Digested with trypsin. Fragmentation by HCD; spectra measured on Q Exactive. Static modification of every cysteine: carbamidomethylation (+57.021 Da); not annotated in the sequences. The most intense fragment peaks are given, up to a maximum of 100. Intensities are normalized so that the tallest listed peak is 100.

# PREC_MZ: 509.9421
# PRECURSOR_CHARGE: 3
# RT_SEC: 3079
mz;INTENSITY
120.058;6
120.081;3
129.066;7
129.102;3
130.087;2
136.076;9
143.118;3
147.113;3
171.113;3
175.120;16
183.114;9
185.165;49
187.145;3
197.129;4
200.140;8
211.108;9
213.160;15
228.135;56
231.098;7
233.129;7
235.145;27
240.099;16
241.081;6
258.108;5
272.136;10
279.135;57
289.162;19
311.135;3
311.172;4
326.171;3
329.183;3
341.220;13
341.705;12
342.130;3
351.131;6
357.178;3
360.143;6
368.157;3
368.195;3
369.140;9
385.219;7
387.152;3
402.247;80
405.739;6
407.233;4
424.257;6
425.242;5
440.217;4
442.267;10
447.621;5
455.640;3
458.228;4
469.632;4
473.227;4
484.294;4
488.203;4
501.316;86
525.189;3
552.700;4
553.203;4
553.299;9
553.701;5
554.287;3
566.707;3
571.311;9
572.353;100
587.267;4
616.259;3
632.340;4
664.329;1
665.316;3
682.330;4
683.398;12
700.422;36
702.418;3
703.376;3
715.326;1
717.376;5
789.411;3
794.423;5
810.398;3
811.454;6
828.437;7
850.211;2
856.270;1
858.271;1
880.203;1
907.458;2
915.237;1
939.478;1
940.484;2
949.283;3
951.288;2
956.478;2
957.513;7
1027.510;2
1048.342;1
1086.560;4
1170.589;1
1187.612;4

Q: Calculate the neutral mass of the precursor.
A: A neutral mass of 1526.804 Da follows from (m/z − 1.00728) × 3.

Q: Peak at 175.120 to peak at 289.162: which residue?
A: Gap 114.042: asparagine (N), residue mass 114.043.

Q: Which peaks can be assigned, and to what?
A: 175.120 y1 +R, 289.162 y2 +N, 402.247 y3 +L, 501.316 y4 +V, 572.353 y5 +A, 957.513 y8 +EQQ, 1086.560 y9 +E, 1187.612 y10 +T, 228.135 b2 +LN, 341.220 b3 +I, 442.267 b4 +T, 571.311 b5 +E, 956.478 b8 +EQQ, 1027.510 b9 +A, 272.136 y2-NH3, 385.219 y3-NH3, 484.294 y4-NH3, 940.484 y8-NH3, 1170.589 y10-NH3, 211.108 b2-NH3, 424.257 b4-H2O, 425.242 b4-NH3, 553.299 b5-H2O, 554.287 b5-NH3, 810.398 b7-H2O, 200.140 a2, 143.118 int AV-CO, 171.113 int AV, 185.165 int VL-CO, 213.160 int VL, 231.098 int TE, 240.099 int EQ-H2O, 258.108 int EQ, 311.172 int NIT-H2O, 329.183 int NIT, 342.130 int TEE-H2O, 360.143 int TEE, 369.140 int EEQ-H2O, 387.152 int EEQ, 458.228 int NITE, 473.227 int ITEE, 488.203 int TEEQ

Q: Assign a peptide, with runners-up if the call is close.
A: LNITEEQQAVLNR [secure]

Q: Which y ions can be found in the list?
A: y1, y2, y3, y4, y5, y8, y9 and y10.

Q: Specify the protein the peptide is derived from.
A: Echinoderm microtubule-associated protein-like 1 (Eml1, Q05BC3), residues 66 to 78.

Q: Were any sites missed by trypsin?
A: No.

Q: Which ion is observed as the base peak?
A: The ion at m/z 572.353 is y5, corresponding to the last 5 residues (AVLNR), charge 1+.